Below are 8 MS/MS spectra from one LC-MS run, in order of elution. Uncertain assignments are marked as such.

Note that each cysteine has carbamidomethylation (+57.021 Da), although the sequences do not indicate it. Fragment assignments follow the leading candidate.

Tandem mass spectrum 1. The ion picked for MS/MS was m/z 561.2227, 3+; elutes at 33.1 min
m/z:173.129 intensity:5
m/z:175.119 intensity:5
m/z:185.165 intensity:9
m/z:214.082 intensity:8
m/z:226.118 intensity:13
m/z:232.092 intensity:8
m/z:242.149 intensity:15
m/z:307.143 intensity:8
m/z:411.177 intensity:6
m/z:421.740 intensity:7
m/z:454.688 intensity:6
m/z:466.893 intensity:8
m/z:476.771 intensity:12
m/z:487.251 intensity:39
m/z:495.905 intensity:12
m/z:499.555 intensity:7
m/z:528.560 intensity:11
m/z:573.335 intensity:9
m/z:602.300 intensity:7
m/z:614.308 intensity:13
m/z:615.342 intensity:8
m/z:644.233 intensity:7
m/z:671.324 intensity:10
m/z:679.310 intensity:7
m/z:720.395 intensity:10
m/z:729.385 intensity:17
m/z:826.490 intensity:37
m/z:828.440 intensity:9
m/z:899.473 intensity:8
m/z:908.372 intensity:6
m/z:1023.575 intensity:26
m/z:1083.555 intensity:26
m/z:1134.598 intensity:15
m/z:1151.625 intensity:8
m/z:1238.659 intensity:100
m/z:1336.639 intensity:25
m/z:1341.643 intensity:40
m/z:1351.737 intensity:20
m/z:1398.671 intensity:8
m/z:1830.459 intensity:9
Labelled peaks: 487.25 [y4]; 615.34 [y5 +K]; 729.39 [y6 +N]; 421.74 [y7++ +L]; 602.30 [y10++ +TEM]; 214.08 [b3-H3PO4]; 528.56 [p-H3PO4+++]
Ranking:
#1 S[Phospho]GSS[Phospho]TEMLNKPQDK: 0.45
#2 SGS[Phospho]S[Phospho]TEMLNKPQDK: 0.25
#3 S[Phospho]GS[Phospho]STEMLNKPQDK: 0.10
#4 SGSS[Phospho]T[Phospho]EMLNKPQDK: 0.05
Source protein: Nectin cell adhesion molecule 3 (LOC113062588, A0A6P6LUX4)
Likely co-fragmented peptide: LQLKNPSATIHCVAK, 3+, precursor 560.65. Ions: 242.15 [b2]; 614.31 [y5]; 828.44 [y7]; 899.47 [y8]; 1083.56 [y10]

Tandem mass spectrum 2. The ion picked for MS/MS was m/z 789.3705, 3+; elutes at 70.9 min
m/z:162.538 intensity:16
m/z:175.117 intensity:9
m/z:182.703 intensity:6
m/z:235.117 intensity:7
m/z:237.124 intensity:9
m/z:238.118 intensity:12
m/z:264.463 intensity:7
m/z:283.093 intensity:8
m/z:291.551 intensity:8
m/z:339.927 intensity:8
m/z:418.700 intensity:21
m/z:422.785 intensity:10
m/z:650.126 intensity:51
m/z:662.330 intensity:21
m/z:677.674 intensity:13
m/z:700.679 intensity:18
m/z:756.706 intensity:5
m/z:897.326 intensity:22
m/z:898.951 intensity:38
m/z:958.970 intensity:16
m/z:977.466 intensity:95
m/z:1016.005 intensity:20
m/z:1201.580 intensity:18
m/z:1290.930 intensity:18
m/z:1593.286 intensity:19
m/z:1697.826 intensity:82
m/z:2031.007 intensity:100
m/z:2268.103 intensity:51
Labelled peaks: 175.12 [y1 +R]; 662.33 [y5]; 977.47 [y8 +SEV]; 1697.83 [y14]; 898.95 [y15++ +V]; 2031.01 [y17 +PH]; 1016.01 [y17++]; 677.67 [y17+++]; 958.97 [y16-NH3++]; 238.12 [b3-H3PO4]; 756.71 [p-H3PO4+++]; 235.12 [int. PH]
Ranking:
#1 APS[Phospho]PHVVQENLHSEVVEVCR: 0.90
Calculated mass: 2365.0886 Da

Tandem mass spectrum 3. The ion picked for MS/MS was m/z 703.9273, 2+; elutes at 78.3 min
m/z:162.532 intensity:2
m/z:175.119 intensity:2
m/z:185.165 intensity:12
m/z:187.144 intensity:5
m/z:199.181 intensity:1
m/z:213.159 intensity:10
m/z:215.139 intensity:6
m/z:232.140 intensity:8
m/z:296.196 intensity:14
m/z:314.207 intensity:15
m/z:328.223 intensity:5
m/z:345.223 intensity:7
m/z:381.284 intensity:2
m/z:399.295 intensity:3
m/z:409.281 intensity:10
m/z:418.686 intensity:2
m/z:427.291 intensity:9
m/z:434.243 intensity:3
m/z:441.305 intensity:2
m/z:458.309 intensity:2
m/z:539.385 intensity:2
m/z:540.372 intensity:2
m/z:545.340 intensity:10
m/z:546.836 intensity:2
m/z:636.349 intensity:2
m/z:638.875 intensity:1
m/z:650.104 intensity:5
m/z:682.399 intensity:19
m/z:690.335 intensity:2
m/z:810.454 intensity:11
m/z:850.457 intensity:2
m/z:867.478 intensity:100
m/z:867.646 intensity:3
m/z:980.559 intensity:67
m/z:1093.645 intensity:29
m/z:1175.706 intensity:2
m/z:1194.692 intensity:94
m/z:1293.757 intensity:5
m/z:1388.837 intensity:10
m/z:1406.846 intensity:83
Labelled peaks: 175.12 [y1 +R]; 232.14 [y2 +G]; 345.22 [y3 +I]; 458.31 [y4 +I]; 545.34 [y5 +S]; 682.40 [y6 +H]; 810.45 [y7 +Q]; 867.48 [y8 +G]; 434.24 [y8++]; 980.56 [y9 +L]; 1093.65 [y10 +L]; 1194.69 [y11 +T]; 1293.76 [y12 +V]; 213.16 [b2 +IV]; 314.21 [b3 +T]; 427.29 [b4 +L]; 540.37 [b5 +L]; 1175.71 [b11]; 850.46 [y8-NH3]; 638.88 [y12-NH3++]; 296.20 [b3-H2O]; 409.28 [b4-H2O]; 185.17 [a2]; 399.30 [a4]; 1406.85 [p]; 187.14 [int. TL-CO]; 215.14 [int. TL]; 328.22 [int. TLL]
Ranking:
#1 IVTLLGQHSIIGR: 0.99
Calculated mass: 1405.8405 Da
Source protein: Superoxide dismutase [Cu-Zn] (LOC113054302, A0A6P6KT97)

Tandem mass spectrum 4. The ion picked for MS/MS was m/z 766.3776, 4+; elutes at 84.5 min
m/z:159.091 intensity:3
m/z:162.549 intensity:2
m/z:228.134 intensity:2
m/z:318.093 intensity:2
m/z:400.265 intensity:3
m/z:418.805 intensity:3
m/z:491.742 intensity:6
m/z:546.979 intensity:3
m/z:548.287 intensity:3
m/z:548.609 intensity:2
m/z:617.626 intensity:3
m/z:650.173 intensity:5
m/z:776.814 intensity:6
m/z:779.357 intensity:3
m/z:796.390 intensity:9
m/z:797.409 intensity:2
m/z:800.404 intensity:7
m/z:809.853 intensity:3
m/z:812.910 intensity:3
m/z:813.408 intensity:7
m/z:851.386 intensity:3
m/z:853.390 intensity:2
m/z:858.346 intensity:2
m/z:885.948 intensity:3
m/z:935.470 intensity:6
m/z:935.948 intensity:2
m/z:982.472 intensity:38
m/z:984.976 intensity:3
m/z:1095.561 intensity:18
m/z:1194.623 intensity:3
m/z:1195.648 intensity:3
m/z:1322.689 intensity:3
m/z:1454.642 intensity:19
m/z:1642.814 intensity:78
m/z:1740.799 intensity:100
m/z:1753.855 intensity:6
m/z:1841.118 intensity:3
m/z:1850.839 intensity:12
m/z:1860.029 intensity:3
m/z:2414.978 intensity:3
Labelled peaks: 400.27 [y3 +PKR]; 1740.80 [y16]; 796.39 [b7]; 982.47 [b8 +W]; 491.74 [b8++]; 1095.56 [b9 +I]; 548.29 [b9++]; 1194.62 [b10 +V]; 1322.69 [b11 +Q]; 797.41 [b14++ +PSS]; 1642.81 [y16-H3PO4]; 1850.84 [y17-H2O]; 885.95 [y17-H3PO4++]; 935.47 [y18-H3PO4++]; 228.13 [int. VQ]; 159.09 [Imm-W]
Ranking:
#1 LVHPDYAWIVQPSSGAAYERPGTS[Phospho]PKR: 0.65
#2 LVHPDYAWIVQPS[Phospho]SGAAYERPGTSPKR: 0.10
#3 LVHPDYAWIVQPSSGAAYERPGT[Phospho]SPKR: 0.10
#4 LVHPDYAWIVQPSS[Phospho]GAAYERPGTSPKR: 0.05
Source protein: Nuclear pore complex protein Nup160 isoform X1 (nup160, A0A6P6MFH8)

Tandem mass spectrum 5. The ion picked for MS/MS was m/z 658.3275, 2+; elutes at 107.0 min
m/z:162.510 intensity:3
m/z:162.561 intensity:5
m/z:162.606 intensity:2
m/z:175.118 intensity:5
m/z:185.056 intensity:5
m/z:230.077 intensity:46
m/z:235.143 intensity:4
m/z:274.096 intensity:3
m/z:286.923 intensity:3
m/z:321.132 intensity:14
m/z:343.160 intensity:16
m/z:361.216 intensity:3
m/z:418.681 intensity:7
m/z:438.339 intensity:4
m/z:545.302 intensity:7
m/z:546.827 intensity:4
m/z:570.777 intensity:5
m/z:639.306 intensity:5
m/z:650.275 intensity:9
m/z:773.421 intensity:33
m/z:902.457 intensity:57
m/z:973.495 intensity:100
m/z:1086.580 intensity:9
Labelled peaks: 175.12 [y1 +R]; 545.30 [y4 +EQI]; 773.42 [y6 +DL]; 902.46 [y7 +E]; 973.50 [y8 +A]; 1086.58 [y9 +L]; 230.08 [b2 +DN]; 343.16 [b3 +L]
Ranking:
#1 DNLAEDLEQIR: 0.99
Calculated mass: 1314.6416 Da

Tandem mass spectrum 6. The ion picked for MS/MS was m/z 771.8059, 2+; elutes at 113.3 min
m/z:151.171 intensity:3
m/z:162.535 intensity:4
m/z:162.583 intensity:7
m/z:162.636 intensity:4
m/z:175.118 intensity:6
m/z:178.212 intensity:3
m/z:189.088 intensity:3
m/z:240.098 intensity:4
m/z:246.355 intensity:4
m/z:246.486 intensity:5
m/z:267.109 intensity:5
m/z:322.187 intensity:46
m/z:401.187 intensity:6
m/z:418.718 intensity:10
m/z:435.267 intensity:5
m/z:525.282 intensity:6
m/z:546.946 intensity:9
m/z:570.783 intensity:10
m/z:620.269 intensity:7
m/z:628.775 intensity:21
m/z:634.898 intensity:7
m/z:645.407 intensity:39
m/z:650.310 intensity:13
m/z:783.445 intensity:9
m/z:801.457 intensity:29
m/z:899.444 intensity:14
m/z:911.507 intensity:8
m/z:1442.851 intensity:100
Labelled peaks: 175.12 [y1 +R]; 322.19 [y2 +F]; 435.27 [y3 +I]; 645.41 [y5 +PL]; 899.44 [y7 +SS[Phospho]]; 189.09 [b2 +ST]; 801.46 [y7-H3PO4]; 628.78 [y10-H3PO4++]
Ranking:
#1 STS[Phospho]CQSS[Phospho]PLIFR: 0.85
#2 STS[Phospho]CQS[Phospho]SPLIFR: 0.10
Calculated mass: 1541.5987 Da

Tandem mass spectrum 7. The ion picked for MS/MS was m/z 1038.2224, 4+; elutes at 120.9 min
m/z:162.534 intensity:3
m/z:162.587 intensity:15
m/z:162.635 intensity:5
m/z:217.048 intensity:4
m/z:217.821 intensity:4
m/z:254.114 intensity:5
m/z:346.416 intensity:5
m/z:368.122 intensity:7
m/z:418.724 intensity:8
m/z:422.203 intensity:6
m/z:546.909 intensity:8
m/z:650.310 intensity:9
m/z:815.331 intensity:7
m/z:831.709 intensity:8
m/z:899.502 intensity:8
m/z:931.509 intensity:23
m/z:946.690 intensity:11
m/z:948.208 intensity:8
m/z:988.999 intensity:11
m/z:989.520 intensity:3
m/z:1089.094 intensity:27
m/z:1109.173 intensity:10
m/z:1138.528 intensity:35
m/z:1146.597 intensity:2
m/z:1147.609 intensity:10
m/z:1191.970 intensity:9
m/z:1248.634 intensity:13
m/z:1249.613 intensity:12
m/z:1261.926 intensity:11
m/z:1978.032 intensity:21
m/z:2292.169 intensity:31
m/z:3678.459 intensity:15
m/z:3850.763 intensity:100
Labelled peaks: 931.51 [y17++]; 1089.09 [y20++ +SLD]; 2292.17 [y21 +D]; 1146.60 [y21++]; 1248.63 [y23++ +GF]; 1109.17 [y30+++]; 368.12 [b3 +SLS[Phospho]]; 899.50 [y17-CH4SO++]
Ranking:
#1 SLS[Phospho]PSSVSSDSTYEM[Oxidation]GFDSLDGSLHNLRPSM[Oxidation]SGLHLVK: 0.40
#2 S[Phospho]LSPSSVSSDSTYEM[Oxidation]GFDSLDGSLHNLRPSM[Oxidation]SGLHLVK: 0.15

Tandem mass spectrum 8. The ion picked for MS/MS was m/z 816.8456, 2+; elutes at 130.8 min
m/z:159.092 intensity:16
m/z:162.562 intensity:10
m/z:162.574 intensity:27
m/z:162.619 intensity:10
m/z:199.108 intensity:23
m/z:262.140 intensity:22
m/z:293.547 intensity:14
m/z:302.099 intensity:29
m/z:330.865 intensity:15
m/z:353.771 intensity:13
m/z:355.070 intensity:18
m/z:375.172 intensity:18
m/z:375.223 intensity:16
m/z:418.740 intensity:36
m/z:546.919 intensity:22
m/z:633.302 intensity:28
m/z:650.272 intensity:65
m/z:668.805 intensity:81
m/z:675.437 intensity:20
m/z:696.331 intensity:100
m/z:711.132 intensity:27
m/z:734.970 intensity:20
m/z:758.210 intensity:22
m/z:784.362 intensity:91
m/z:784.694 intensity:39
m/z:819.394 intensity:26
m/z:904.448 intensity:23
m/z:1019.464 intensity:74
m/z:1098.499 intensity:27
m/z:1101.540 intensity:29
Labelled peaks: 262.14 [y2 +DK]; 375.22 [y3 +I]; 633.30 [y5 +EE]; 819.39 [y6 +W]; 1019.46 [y8 +AE]; 199.11 [b2 +TP]; 668.81 [y11-H3PO4++]; 159.09 [Imm-W]
Ranking:
#1 TPS[Phospho]FTAEWEEIDK: 0.85
#2 TPSFT[Phospho]AEWEEIDK: 0.10
Calculated mass: 1631.6756 Da

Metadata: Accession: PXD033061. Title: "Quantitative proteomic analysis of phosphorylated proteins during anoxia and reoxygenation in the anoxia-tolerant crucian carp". The sample originates from Carassius carassius. Recorded for this sample: material: brain; extract: phosphopeptides (TiO2 enrichment). Cleavage enzyme: trypsin. Data were collected on Q Exactive.